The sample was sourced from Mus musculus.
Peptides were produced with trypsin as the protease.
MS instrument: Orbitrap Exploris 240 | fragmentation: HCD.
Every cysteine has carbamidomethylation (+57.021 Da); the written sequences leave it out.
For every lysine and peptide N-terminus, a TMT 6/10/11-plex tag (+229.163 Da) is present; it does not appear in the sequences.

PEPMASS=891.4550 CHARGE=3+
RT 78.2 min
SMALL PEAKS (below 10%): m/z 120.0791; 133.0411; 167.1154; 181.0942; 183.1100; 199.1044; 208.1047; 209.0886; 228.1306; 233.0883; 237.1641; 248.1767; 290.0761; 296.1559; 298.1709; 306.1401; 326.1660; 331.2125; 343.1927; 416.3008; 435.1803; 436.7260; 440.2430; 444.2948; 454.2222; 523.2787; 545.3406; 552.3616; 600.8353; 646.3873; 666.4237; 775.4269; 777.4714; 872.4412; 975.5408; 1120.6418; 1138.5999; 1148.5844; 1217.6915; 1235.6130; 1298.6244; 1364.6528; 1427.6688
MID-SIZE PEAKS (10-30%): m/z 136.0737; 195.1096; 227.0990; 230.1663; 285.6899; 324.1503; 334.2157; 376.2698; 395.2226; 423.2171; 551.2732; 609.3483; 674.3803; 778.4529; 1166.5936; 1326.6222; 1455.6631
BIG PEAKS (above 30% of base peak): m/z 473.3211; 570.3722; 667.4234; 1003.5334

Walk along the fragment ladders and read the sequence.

Precursor m/z 891.4550 at 3+ works out to 2671.343 Da neutral mass.

Take water plus a proton (19.018) as the start and read the y series from the C-terminus:
y1 376.2698: +357.2520 = K(+229.16)
y2 473.3211: +97.0513 = P
y3 570.3722: +97.0511 = P
y4 667.4234: +97.0512 = P
y? 1120.6418: +453.2184 = residues not identified by this step
y? 1217.6915: +97.0497 = P
Last y -> MH+ (whole peptide): 1454.66 = residues not identified by this step

Series: b; read from: N-terminus; start: a proton (1.007):
b1 331.2125: +330.2052 = T with the terminal +229.16
b2 444.2948: +113.0823 = L/I
b3 545.3406: +101.0458 = T
b4 674.3803: +129.0397 = E
b5 775.4269: +101.0466 = T
b7 1003.5334: +228.1065 = tentatively D + L/I, or E + V, or M + P, order unknown
b8 1166.5936: +163.0602 = Y
b9 1326.6222: +160.0286 = C(+57.02)
b10 1455.6631: +129.0409 = E

That gives TLTET<228.1065>YCEP<453.2184>PPPK; these steps do not settle the rest. L = Leu or Ile.

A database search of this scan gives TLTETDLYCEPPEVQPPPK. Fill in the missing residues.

- DL: calculated 228.111, observed 228.1065
- PEVQ: calculated 453.222, observed 453.2184
Peptide mass: 2671.382 Da (calculated).

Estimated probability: 99%
Matched peaks: Imm-C(cam) at 133.0411 | Imm-Y at 136.0737 | internal PP-CO at 167.1154 | internal PP at 195.1096 | internal EP-CO at 199.1044 | internal EP-H2O at 209.0886 | internal EP at 227.0990 | internal VQ at 228.1306 | whole tag at 230.1663 | y2^2 at 237.1641 | y3^2 at 285.6899 | internal CE at 290.0761 | internal EPP-H2O at 306.1401 | internal EPP at 324.1503 | internal PEV at 326.1660 | b1 at 331.2125 | y4^2 at 334.2157 | y1 at 376.2698 | a2 at 416.3008 | internal PPEV at 423.2171 | b2 at 444.2948 | internal PEVQ at 454.2222 | y2 at 473.3211 | b3 at 545.3406 | internal PPEVQ at 551.2732 | y3-H2O at 552.3616 | y3 at 570.3722 | y9-NH3^2 at 600.8353 | y9^2 at 609.3483 | a4 at 646.3873 | y4 at 667.4234 | b4 at 674.3803 | b5 at 775.4269 | y5-NH3 at 778.4529 | b6-H2O at 872.4412 | a7 at 975.5408 | b7 at 1003.5334 | y8 at 1120.6418 | a8 at 1138.5999 | b8-H2O at 1148.5844 | b8 at 1166.5936 | y9 at 1217.6915 | a9 at 1298.6244 | b9 at 1326.6222 | a10 at 1427.6688 | b10 at 1455.6631